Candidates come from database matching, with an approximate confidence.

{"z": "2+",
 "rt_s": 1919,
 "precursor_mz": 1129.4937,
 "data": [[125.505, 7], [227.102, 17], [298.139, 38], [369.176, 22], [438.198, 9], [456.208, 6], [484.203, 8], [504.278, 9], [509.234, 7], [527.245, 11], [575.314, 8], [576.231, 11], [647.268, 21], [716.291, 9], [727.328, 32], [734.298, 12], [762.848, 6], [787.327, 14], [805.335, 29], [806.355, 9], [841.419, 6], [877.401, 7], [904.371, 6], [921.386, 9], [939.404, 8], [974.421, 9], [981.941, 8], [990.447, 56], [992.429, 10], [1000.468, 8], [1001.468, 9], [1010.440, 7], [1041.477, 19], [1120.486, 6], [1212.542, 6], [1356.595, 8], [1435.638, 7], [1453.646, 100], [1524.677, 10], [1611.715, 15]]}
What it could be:
  YDPEAASAPGSGNPCHEASAAQK (prob. 99%)
Modified residues: none
Elemental formula: C93H140N28O36S
Matched intensity: 84%
Measured neutral mass: 2256.973 Da
Assigned peaks:
504.278	y5
575.314	y6
841.419	y8
1041.477	y10
1212.542	y12
1356.595	y14
1453.646	y15
727.328	y15^2+
1524.677	y16
762.848	y16^2+
1611.715	y17
806.355	y17^2+
877.401	y19^2+
990.447	y21^2+
576.231	b5
647.268	b6
734.298	b7
805.335	b8
1435.638	y15-18
981.941	y21-17^2+
716.291	b7-18
787.327	b8-18
1120.486	precursor-18^2+
227.102	PE internal
298.139	PEA internal
369.176	PEAA internal
456.208	PEAAS internal
527.245	PEAASA internal

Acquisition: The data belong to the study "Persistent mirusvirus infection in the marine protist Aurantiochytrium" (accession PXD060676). Cell pellets lysed in NP-40/deoxycholate buffer, benzonase-treated, SDS/DTT denatured, alkylated, bead-based (SP3-like) cleanup, trypsin/Lys-C digestion, SPE desalting; nanoLC C18 on Orbitrap Fusion Lumos, DDA or DIA with three gas-phase m/z range injections. Peptides were generated by digestion with trypsin. Fragmentation was carried out by HCD, with Orbitrap Fusion Lumos as the instrument.